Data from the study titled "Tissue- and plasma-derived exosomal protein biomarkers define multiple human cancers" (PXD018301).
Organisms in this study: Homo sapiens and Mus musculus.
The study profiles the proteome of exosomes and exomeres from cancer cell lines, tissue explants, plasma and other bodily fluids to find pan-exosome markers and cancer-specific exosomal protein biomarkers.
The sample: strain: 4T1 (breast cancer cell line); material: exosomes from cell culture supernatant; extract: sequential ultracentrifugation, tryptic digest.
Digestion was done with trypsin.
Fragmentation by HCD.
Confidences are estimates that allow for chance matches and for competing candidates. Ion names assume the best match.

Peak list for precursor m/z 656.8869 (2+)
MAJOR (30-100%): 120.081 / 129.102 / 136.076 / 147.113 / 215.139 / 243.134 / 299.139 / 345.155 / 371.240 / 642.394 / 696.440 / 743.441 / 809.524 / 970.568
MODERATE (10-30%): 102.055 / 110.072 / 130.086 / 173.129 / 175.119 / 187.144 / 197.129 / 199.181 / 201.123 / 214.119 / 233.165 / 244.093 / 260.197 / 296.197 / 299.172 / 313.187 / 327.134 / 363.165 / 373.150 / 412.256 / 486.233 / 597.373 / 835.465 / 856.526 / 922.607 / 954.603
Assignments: a_1 at 102.055, immonium H at 110.072, immonium F at 120.081, y_1-H2O at 129.102, y_1-NH3 at 130.086, y_1 at 147.113, b_3 at 244.093, y_2 at 260.197, b_4-H2O at 373.150, b_5-H2O at 486.233, y_5 at 597.373, y_6 at 696.440, y_7 at 809.524, y_8 at 922.607
Top hit: EGGFLLVHTVLK, probability 99%
Molecular formula: C62H101N15O16; Monoisotopic mass: 1311.7551 Da; Mass error: +3.2 ppm; Matched intensity: 36%; Cleavages seen: 7 of 11; Taxon: Mus musculus